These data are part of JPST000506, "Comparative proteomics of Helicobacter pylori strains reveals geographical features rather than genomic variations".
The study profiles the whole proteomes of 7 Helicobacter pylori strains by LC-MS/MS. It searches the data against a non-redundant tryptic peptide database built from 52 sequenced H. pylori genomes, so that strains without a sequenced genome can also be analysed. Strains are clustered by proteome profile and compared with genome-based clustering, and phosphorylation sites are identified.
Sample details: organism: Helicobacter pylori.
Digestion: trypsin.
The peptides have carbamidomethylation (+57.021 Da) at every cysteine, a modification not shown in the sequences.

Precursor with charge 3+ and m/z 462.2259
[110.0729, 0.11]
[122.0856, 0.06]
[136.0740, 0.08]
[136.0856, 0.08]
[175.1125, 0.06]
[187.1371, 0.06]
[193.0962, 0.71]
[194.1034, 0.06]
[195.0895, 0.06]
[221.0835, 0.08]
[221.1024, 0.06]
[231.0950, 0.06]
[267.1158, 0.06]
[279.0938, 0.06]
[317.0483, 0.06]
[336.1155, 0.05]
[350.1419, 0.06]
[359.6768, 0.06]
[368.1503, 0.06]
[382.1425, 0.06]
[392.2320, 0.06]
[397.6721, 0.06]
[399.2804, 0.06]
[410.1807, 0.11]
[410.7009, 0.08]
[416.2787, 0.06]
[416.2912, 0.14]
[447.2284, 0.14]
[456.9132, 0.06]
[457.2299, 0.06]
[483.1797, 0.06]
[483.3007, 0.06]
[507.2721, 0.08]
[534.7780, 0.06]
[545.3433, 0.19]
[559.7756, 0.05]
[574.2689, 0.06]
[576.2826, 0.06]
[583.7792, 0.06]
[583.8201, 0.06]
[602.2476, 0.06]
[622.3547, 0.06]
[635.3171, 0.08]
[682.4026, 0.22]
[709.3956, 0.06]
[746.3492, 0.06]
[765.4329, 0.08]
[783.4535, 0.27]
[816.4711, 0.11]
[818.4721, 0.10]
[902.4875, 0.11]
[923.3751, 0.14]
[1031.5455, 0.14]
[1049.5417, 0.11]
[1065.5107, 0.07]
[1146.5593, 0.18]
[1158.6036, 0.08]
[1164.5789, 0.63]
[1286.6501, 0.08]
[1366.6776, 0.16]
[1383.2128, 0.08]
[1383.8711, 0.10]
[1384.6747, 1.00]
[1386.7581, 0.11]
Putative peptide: GYDEHTHELKR, 99%
Calculated monoisotopic mass: 1383.6531 Da | Precursor mass error: +2.0 ppm | Matched intensity: 61% | Backbone bonds with an ion: 7 of 10 | Measured neutral mass: 1383.656 Da
Annotated peaks: imm H 110.0729, imm Y 136.0740, y(1) 175.1125, a(2) 193.0962, a(2)+i 194.1034, b(2) 221.0835, int YD 279.0938, b(3) 336.1155, int EHT-18 350.1419, int EHT 368.1503, y(6)^2 392.2320, y(3)-17 399.2804, y(3) 416.2912, int DEHT 483.1797, y(4) 545.3433, y(9)-17^2 574.2689, y(5) 682.4026, y(6)-18 765.4329, y(6) 783.4535, y(7)-18 902.4875, y(8)-18 1031.5455, y(8) 1049.5417, y(9)-18 1146.5593, y(9) 1164.5789, precursor 1384.6747